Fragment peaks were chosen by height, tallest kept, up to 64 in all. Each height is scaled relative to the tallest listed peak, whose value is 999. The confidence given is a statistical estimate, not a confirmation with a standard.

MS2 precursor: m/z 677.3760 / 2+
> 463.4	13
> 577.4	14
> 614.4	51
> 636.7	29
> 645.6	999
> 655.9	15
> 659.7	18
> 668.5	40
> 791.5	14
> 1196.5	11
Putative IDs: unidentified

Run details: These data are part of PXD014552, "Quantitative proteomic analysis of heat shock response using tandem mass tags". The sample was prepared from Saccharomyces cerevisiae. The sample: run type: fraction series; method: TMT 2-plex, multinotch SPS-MS3, Orbitrap Fusion; fraction: fraction 19. MS2 resolution: low (0.5 m/z tolerance).